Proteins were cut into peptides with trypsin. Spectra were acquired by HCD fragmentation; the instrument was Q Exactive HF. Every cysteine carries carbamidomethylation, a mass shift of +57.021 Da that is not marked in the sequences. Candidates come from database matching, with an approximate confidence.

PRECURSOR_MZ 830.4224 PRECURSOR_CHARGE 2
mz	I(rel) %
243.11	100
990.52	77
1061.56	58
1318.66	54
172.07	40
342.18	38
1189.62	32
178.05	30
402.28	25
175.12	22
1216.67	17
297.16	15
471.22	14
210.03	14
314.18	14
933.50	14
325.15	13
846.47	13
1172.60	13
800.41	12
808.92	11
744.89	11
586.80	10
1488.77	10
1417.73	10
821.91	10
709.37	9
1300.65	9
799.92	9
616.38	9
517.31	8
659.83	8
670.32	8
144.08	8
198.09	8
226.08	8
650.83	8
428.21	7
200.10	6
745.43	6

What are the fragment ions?
144.08  a1
172.07  b1
175.12  y1
200.10  QA internal
226.08  b2-NH3
243.11  b2
314.18  a3
325.15  b3-NH3
342.18  b3
402.28  y3
428.21  AVEQ internal
471.22  b4
517.31  y4
586.80  y11-NH3²⁺
616.38  y5
650.83  y12-H2O²⁺
659.83  y12²⁺
670.32  b6
709.37  y13²⁺
744.89  y14²⁺
745.43  y6
821.91  precursor-NH3²⁺
846.47  y7
933.50  y8
990.52  y9
1061.56  y10
1172.60  y11-NH3
1189.62  y11
1300.65  y12-H2O
1318.66  y12
1417.73  y13
1488.77  y14

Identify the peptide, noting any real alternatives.
[Carbamyl]-QAVEQAGSTEVDKVR - highly likely, 90%

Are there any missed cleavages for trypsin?
1 skipped, after K13.

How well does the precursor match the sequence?
The m/z should be 830.4185 in theory, so the error is +4.7 ppm.